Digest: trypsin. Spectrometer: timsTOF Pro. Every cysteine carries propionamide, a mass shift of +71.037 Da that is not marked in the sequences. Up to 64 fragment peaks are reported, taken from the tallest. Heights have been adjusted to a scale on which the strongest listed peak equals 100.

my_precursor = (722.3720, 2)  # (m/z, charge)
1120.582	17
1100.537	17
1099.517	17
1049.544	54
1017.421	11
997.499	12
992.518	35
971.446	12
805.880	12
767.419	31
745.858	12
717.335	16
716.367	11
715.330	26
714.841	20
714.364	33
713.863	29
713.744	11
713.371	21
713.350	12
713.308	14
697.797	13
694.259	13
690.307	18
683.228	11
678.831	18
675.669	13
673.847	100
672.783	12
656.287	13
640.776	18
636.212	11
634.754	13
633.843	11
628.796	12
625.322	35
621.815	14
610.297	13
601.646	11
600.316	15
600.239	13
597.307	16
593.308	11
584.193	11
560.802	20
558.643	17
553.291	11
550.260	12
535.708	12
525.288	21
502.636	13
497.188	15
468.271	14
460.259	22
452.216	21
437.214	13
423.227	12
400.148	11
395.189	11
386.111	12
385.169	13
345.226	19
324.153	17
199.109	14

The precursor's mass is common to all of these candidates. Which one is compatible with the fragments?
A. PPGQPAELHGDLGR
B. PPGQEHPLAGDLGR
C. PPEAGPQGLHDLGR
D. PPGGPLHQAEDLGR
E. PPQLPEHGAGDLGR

The peptide is PPEAGPQGLHDLGR (C). b and y ions matched to peaks: 7 for A, 6 for B, 16 for C, 6 for D and 6 for E.

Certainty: high
Fragment assignments: {"673.847": "y13^2", "1049.544": "y10", "625.322": "y12^2", "992.518": "y9", "714.364": "prec-NH3^2+i", "767.419": "y7", "713.863": "prec-NH3^2", "460.259": "y4", "452.216": "b5", "525.288": "y10^2", "713.371": "prec-H2O^2", "560.802": "y11^2", "345.226": "y3", "324.153": "b3", "1120.582": "y11", "1099.517": "b11", "597.307": "y5", "550.260": "b11^2", "395.189": "b4"}